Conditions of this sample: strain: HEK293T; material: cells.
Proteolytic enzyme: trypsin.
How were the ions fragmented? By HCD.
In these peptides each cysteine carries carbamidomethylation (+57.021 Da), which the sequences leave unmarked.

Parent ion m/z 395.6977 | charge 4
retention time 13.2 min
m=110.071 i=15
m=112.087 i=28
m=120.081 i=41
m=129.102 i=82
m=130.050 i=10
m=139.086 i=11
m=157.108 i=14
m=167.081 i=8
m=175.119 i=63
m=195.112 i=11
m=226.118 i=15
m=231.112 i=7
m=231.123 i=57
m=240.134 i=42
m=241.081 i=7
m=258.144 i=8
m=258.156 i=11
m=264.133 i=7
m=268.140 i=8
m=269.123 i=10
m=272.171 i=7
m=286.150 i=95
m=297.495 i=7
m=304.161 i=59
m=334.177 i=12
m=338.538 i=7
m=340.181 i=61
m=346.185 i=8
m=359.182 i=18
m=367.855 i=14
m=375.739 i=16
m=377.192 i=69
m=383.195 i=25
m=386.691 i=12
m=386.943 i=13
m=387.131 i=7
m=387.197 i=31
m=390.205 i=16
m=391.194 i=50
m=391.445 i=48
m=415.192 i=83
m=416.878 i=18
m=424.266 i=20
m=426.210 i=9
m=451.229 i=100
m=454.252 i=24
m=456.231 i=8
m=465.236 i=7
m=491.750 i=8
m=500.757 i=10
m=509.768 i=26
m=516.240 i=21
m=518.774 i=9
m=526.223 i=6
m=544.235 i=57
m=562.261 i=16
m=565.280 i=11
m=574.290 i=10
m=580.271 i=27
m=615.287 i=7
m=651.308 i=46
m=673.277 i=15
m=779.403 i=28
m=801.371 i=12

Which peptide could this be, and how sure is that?
REEEEKKAEFER
Chance of being right: 99%
Close rivals: none in contention

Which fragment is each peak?
y3 at 451.229, b2 at 286.150, b3 at 415.192, y1 at 175.119, y2 at 304.161, b4 at 544.235, parent-H2O 4+ at 391.194, parent-NH3 4+ at 391.445, y5 at 651.308, internal-EK-H2O at 240.134, Imm-F at 120.081, a3 at 387.197, Imm-R-NH3 at 112.087, y6 at 779.403, y4 at 580.271, y8-H2O 2+ at 509.768, y7 2+ at 454.252, a4 at 516.240, y6 2+ at 390.205, y4-H2O at 562.261, b5 at 673.277, y3 2+ at 226.118, y1-H2O at 157.108, b6 at 801.371, b9 2+ at 565.280, a2 at 258.156, y9-H2O 2+ at 574.290, b8 2+ at 500.757, b2-NH3 at 269.123, y8 2+ at 518.774, b10 3+ at 426.210, y8 3+ at 346.185, internal-EK at 258.144, b8-H2O 2+ at 491.750, b7-H2O 2+ at 456.231, b2-H2O at 268.140, b7 2+ at 465.236, b4-H2O at 526.223

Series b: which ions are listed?
b2, b3, b4, b5, b6, b7, b8, b9 and b10.

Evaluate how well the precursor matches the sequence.
The expected m/z is 395.6982, making the error -1.3 ppm.

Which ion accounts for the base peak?
The ion y3 gives the peak at m/z 451.229; it corresponds to the last 3 residues (FER), charge 1+.